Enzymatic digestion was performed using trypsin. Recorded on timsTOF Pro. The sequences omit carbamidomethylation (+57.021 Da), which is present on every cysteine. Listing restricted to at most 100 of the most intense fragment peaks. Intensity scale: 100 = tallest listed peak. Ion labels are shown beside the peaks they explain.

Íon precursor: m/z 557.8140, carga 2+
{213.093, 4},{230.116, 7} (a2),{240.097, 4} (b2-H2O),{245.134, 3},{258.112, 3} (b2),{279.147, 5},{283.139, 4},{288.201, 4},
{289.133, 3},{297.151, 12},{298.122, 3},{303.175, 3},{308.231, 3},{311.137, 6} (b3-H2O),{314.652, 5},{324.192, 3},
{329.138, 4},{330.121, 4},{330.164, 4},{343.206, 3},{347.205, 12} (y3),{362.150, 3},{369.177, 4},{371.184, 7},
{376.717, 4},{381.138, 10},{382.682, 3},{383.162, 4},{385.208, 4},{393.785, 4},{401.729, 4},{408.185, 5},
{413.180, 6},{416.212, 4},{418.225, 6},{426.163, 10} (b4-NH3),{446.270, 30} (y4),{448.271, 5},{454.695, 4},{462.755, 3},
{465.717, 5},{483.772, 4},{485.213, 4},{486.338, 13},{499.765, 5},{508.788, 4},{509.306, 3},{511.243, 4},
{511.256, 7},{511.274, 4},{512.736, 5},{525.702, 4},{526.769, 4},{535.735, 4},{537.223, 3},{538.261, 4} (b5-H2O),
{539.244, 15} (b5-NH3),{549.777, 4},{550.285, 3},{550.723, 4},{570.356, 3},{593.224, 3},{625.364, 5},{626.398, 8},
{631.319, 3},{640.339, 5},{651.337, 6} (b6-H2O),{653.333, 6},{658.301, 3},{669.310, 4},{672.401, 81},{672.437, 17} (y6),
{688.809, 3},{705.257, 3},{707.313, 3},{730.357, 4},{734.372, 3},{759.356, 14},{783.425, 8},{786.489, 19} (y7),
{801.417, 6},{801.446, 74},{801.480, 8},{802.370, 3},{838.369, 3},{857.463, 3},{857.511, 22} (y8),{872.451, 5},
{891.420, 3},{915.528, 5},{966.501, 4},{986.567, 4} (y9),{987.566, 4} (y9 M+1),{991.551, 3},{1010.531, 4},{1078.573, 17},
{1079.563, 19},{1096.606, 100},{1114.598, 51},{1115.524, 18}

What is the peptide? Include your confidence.
QEANILVTAR
Chance of being right: 0.99

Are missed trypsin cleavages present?
No.

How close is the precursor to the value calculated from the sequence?
The m/z should be 557.8144 in theory, so the error is -0.7 ppm.

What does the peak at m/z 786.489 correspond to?
The annotation at m/z 786.489 is y7, which stands for the last 7 residues (NILVTAR), charge 1+.

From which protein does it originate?
Band 7 protein (Amuc_0578, B2UPD8), residues 296 to 305.